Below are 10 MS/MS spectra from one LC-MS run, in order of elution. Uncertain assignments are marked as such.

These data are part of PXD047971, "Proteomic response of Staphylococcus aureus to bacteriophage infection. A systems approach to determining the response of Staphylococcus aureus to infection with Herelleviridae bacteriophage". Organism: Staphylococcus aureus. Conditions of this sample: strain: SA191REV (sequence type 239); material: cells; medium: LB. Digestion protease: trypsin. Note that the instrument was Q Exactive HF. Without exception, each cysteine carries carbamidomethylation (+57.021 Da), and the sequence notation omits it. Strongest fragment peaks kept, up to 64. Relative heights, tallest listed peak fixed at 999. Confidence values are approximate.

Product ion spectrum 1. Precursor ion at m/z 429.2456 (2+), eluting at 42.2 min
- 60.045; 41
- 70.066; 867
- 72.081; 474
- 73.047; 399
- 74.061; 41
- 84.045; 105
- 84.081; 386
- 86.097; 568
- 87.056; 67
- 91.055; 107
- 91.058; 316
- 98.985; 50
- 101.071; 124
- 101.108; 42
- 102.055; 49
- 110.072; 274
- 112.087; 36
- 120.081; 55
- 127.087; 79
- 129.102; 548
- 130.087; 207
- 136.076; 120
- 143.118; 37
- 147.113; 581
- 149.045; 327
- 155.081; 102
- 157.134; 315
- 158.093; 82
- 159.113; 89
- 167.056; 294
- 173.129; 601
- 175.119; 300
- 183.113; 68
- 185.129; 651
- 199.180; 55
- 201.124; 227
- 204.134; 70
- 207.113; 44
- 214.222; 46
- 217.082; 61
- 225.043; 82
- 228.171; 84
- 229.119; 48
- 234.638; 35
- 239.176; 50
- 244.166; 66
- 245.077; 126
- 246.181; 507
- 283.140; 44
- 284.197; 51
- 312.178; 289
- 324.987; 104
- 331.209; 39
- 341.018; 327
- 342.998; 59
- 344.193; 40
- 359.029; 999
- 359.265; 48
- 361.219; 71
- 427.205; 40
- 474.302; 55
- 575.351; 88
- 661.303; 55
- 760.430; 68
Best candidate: PGQTISVR
How sure: medium
Precursor neutral mass: 856.477 Da
Assignments: 175.119: y(1) +R, 361.219: y(3) +SV, 474.302: y(4) +I, 575.351: y(5) +T, 760.430: y(7) +GQ, 155.081: b(2) +PG, 283.140: b(3) +Q, 158.093: y(1)-NH3, 344.193: y(3)-NH3, 127.087: a(2), 60.045: immonium S, 70.066: immonium P, 72.081: immonium V, 74.061: immonium T, 84.045: immonium Q-NH3, 86.097: immonium L/I, 101.071: immonium Q, 112.087: immonium R-NH3

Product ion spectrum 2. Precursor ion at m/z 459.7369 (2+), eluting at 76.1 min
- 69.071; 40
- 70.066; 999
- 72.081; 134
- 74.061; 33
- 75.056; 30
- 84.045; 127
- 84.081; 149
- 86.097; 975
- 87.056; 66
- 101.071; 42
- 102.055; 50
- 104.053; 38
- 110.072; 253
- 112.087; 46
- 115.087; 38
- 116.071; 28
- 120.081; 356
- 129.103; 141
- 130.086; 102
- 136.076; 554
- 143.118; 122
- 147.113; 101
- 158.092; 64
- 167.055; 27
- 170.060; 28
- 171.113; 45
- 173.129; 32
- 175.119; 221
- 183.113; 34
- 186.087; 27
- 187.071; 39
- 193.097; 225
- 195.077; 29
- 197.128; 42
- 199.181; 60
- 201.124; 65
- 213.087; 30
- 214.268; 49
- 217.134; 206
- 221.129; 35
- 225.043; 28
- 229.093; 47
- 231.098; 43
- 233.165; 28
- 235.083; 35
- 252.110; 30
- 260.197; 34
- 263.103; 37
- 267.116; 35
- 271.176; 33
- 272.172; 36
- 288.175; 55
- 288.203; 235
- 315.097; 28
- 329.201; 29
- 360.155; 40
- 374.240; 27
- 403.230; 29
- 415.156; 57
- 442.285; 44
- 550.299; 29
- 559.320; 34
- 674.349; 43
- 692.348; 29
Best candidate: PFDANNIK
How sure: low
Precursor neutral mass: 917.459 Da
Assignments: 147.113: y(1) +K, 260.197: y(2) +I, 374.240: y(3) +N, 559.320: y(5) +AN, 674.349: y(6) +D, 360.155: b(3) +PFD, 129.103: y(1)-H2O, 130.086: y(1)-NH3, 217.134: a(2), 158.092: internal AN-CO, 186.087: internal AN, 187.071: internal DA, 229.093: internal NN, 263.103: internal FD, 415.156: internal DANN, 70.066: immonium P, 84.081: immonium K-NH3, 86.097: immonium L/I, 87.056: immonium N, 120.081: immonium F

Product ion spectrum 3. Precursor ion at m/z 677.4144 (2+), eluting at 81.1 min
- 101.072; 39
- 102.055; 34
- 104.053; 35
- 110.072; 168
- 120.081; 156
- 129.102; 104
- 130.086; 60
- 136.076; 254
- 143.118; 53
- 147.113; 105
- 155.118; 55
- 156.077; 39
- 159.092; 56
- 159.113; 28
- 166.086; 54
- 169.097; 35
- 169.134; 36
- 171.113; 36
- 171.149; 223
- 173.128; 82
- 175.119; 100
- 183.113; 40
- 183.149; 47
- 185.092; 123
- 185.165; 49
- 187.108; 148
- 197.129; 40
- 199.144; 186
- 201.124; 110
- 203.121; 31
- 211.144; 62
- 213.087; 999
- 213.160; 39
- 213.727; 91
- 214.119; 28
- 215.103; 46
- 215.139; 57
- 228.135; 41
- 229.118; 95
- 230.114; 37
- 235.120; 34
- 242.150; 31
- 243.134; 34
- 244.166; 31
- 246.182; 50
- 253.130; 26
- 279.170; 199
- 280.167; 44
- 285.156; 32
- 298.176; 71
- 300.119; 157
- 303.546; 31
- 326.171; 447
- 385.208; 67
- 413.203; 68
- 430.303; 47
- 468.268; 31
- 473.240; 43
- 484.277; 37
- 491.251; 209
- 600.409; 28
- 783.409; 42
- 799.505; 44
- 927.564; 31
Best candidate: VVLN(+0.98)GAGAAGIAIVK
How sure: medium
Alternatives: VVLNGAGAAGIAIVK via the M+1 peak (very low)
Deamidation and a 13C precursor both add about 1 Da.
Precursor neutral mass: 1352.814 Da
Assignments for the first candidate: 147.113: y(1) +K, 246.182: y(2) +V, 430.303: y(4) +AI, 600.409: y(6) +GI, 799.505: y(9) +GAA, 927.564: y(11) +GA, 199.144: b(2) +VV, 484.277: b(5) +LN(+0.98)G, 129.102: y(1)-H2O, 130.086: y(1)-NH3, 171.149: a(2)

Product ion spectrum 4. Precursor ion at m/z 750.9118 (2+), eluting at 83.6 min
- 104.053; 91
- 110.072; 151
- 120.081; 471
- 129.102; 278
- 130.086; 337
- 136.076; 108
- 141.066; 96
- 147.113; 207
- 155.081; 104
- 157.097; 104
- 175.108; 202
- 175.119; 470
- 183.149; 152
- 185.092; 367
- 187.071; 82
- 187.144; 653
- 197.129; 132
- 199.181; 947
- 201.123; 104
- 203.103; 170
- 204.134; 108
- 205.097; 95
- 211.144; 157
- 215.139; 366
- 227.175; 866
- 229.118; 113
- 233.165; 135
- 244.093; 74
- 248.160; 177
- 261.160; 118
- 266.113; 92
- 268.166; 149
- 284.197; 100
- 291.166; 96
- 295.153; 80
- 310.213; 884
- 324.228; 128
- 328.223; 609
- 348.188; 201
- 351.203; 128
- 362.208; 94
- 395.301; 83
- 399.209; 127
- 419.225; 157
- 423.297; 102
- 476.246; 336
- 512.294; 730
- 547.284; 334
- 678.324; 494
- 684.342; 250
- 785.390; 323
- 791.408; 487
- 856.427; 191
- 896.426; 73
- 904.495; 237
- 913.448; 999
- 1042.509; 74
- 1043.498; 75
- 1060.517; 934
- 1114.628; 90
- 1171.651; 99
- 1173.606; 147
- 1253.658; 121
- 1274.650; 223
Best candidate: LITIFGATGDLSHR
How sure: high
Calculated mass: 1499.8096 Da
Bonds covered: 10 of 13
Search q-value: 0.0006
Precursor neutral mass: 1499.809 Da
Cleavage: one end was not made by the enzyme
Assignments: 175.119: y(1) +R, 399.209: y(3) +SH, 512.294: y(4) +L, 684.342: y(6) +GD, 785.390: y(7) +T, 856.427: y(8) +A, 913.448: y(9) +G, 1060.517: y(10) +F, 1173.606: y(11) +I, 1274.650: y(12) +T, 227.175: b(2) +LI, 328.223: b(3) +T, 295.153: y(2)-NH3, 896.426: y(9)-NH3, 1042.509: y(10)-H2O, 1043.498: y(10)-NH3, 310.213: b(3)-H2O, 423.297: b(4)-H2O, 199.181: a(2), 187.144: internal IT-CO, 197.129: internal IT-H2O, 201.123: internal LS, 205.097: internal FG, 215.139: internal IT, 229.118: internal DL, 233.165: internal IF-CO, 261.160: internal IF, 362.208: internal TIF, 110.072: immonium H, 120.081: immonium F

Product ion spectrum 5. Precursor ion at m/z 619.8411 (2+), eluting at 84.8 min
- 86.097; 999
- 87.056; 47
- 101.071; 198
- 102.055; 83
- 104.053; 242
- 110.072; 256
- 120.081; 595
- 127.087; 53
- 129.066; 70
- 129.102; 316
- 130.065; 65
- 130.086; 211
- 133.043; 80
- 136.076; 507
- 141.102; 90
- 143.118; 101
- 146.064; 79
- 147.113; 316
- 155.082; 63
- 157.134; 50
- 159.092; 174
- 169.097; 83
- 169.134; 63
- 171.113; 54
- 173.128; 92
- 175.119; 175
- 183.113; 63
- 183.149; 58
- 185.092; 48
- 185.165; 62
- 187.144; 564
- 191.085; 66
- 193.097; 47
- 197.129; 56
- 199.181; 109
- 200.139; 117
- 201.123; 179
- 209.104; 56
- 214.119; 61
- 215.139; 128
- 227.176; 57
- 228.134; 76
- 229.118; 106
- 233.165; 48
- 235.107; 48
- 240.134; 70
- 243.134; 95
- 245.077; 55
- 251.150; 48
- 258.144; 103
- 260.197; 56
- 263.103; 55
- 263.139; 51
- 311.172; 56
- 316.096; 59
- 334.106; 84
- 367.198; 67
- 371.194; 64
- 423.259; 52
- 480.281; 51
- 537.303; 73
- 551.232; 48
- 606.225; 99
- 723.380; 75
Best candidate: TITTVWGLGYK
How sure: fairly high
Calculated mass: 1237.6707 Da
Bonds covered: 6 of 10
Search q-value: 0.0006
Protein match: Response regulator SaeR (saeR, Q99VR7)
Position in protein: 213-223
Precursor neutral mass: 1237.668 Da
Cleavage: one end was not made by the enzyme
Assignments: 147.113: y(1) +K, 367.198: y(3) +GY, 480.281: y(4) +L, 537.303: y(5) +G, 723.380: y(6) +W, 215.139: b(2) +TI, 129.102: y(1)-H2O, 130.086: y(1)-NH3, 197.129: b(2)-H2O, 187.144: a(2), 228.134: internal GLG, 86.097: immonium L/I, 136.076: immonium Y, 159.092: immonium W

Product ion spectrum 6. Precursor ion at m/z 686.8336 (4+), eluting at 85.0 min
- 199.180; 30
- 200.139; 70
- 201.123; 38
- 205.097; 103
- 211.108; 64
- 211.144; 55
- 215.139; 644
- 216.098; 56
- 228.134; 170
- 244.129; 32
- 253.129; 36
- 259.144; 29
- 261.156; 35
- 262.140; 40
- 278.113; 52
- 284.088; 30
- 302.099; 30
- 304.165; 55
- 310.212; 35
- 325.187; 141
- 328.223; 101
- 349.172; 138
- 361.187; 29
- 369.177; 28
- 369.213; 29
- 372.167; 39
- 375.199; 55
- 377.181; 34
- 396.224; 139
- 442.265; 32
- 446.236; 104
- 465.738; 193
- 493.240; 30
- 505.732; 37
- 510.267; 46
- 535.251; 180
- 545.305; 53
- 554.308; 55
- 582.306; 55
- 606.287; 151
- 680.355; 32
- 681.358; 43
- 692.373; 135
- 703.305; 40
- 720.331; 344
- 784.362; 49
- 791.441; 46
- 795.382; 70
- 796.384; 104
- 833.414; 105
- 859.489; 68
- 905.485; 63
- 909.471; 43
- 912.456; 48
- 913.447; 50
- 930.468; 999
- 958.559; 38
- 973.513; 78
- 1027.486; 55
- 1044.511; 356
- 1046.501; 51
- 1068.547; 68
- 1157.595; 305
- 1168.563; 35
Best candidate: unassigned
Precursor neutral mass: 2743.305 Da

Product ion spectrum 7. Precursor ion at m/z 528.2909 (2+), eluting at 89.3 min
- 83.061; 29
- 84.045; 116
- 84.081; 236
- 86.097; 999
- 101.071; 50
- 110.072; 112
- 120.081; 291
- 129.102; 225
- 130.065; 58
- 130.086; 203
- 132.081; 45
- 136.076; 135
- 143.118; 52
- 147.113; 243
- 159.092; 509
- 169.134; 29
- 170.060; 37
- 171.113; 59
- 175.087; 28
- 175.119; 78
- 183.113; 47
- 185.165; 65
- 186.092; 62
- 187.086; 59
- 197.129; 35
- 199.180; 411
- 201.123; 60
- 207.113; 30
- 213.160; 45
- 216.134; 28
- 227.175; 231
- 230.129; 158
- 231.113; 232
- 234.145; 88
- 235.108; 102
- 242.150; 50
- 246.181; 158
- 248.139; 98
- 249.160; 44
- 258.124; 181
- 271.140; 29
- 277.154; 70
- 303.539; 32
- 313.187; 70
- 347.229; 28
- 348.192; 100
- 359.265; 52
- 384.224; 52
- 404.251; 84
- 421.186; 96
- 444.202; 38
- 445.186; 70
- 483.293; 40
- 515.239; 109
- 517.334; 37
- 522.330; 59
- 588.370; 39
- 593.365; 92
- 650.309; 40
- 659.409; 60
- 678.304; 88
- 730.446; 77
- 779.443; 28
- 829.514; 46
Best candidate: QFWAYLVK via the M+1 peak
How sure: high
Calculated mass: 1053.5648 Da
Bonds covered: 6 of 7
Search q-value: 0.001
Protein match: Probable malate:quinone oxidoreductase 1 (mqo1, P65421)
Position in protein: 93-100
Precursor neutral mass: 1054.567 Da (M+1 peak)
Assignments: 147.113: y(1) +K, 246.181: y(2) +V, 359.265: y(3) +L, 522.330: y(4) +Y, 593.365: y(5) +A, 779.443: y(6) +W, 129.102: y(1)-H2O, 130.086: y(1)-NH3, 258.124: b(2)-H2O, 444.202: b(3)-H2O, 445.186: b(3)-NH3, 515.239: b(4)-H2O, 678.304: b(5)-H2O, 101.071: a(1), 248.139: a(2), 185.165: internal LV-CO, 207.113: internal AY-CO, 213.160: internal LV, 235.108: internal AY, 249.160: internal YL-CO, 277.154: internal YL, 348.192: internal AYL, 421.186: internal WAY, 84.045: immonium Q-NH3, 84.081: immonium K-NH3, 86.097: immonium L/I, 120.081: immonium F, 136.076: immonium Y, 159.092: immonium W

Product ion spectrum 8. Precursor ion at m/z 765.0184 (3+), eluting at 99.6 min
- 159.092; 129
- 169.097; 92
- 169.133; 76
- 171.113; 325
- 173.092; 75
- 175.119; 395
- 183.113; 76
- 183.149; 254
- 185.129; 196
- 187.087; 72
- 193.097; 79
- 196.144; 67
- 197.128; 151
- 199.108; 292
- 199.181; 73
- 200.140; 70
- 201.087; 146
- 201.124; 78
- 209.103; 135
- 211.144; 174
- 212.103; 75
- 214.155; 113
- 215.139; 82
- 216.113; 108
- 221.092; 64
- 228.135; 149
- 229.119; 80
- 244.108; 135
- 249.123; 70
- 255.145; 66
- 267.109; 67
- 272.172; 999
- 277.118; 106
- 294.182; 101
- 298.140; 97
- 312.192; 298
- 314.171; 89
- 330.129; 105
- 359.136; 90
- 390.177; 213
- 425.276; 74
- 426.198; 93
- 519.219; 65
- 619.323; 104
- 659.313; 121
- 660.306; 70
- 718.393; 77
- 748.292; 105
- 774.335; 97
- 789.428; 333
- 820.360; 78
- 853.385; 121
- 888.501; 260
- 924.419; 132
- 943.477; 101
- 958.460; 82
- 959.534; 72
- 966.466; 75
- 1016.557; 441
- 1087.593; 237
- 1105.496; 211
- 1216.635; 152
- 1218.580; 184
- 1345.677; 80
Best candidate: GWDAFGLPAEQYALDTGNDPR
How sure: fairly high
Calculated mass: 2292.0447 Da
Bonds covered: 7 of 20
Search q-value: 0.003
Protein match: Leucine--tRNA ligase (leuS, P67512)
Position in protein: 77-97
Precursor neutral mass: 2292.033 Da
Cleavage: one end was not made by the enzyme
Assignments: 175.119: y(1) +R, 272.172: y(2) +P, 659.313: y(6), 774.335: y(7) +D, 958.460: y(9) +AL, 244.108: b(2) +GW, 359.136: b(3) +D, 255.145: y(2)-NH3, 216.113: a(2), 298.140: internal PAE, 426.198: internal PAEQ, 159.092: immonium W

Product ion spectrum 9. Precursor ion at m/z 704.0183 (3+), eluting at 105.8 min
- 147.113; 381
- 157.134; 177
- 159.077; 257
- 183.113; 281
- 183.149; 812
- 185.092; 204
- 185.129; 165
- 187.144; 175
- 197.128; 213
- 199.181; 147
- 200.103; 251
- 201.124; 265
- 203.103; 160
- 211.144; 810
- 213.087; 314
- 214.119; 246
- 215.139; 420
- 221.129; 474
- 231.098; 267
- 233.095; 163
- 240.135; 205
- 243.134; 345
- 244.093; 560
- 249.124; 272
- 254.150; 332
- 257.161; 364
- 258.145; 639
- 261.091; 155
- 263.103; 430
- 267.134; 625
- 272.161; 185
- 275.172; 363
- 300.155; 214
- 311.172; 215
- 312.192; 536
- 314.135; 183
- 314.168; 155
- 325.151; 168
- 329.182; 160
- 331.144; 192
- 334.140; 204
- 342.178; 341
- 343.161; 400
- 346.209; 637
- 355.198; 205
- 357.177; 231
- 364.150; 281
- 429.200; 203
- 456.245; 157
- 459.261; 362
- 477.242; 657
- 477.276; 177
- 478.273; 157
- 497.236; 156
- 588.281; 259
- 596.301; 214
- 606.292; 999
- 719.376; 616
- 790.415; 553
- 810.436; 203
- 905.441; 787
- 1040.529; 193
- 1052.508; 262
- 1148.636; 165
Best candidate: VNQ(+0.98)IGTLTETFDAIEMAQK
How sure: low
Alternatives: VN(+0.98)QIGTLTETFDAIEMAQK (low)
These differ only in where the modification sits.
Protein match: Enolase (eno, O69174)
Position in protein: 344-362
Precursor neutral mass: 2109.033 Da
Assignments for the first candidate: 147.113: y(1) +K, 275.172: y(2) +Q, 346.209: y(3) +A, 606.292: y(5) +EM, 719.376: y(6) +I, 790.415: y(7) +A, 905.441: y(8) +D, 1052.508: y(9) +F, 214.119: b(2) +VN, 343.161: b(3) +Q(+0.98), 456.245: b(4) +I, 257.161: y(2)-H2O, 258.145: y(2)-NH3, 329.182: y(3)-NH3, 588.281: y(5)-H2O, 325.151: b(3)-H2O, 596.301: b(6)-H2O, 810.436: b(8)-H2O, 1040.529: b(10)-H2O, 254.150: internal IGT-H2O, 272.161: internal IGT, 300.155: internal Q(+0.98)IG, 331.144: internal MAQ, 334.140: internal FDA, 357.177: internal NQ(+0.98)I, 364.150: internal TFD, 429.200: internal DAIE

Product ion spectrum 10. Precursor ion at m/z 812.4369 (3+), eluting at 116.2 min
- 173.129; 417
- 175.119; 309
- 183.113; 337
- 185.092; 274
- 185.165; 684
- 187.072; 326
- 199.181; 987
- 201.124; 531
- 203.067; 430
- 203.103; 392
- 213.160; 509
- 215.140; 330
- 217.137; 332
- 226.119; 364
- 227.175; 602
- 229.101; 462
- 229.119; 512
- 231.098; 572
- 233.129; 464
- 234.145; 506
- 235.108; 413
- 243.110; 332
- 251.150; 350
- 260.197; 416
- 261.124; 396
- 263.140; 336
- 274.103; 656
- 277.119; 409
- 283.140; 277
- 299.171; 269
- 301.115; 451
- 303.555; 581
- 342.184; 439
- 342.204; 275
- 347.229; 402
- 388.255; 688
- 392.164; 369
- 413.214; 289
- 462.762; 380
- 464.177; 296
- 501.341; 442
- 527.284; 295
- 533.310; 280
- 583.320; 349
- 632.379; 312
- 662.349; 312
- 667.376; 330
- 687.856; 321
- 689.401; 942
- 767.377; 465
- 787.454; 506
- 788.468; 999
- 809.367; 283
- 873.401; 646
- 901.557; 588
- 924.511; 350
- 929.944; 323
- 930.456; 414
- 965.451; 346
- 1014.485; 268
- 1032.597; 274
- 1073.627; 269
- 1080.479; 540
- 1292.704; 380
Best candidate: KPMILFGHMSPYMIVGMIGAIK via the M+1 peak
How sure: high
Calculated mass: 2433.2809 Da
Bonds covered: 11 of 21
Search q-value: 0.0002
Precursor neutral mass: 2434.289 Da (M+1 peak)
Assignments: 260.197: y(2) +IK, 388.255: y(4) +GA, 501.341: y(5) +I, 632.379: y(6) +M, 689.401: y(7) +G, 788.468: y(8) +V, 901.557: y(9) +I, 1032.597: y(10) +M, 1292.704: y(12) +PY, 787.454: b(7), 924.511: b(8) +H, 462.762: b(8)²⁺, 767.377: b(13)²⁺, 342.184: internal PMI, 392.164: internal PYM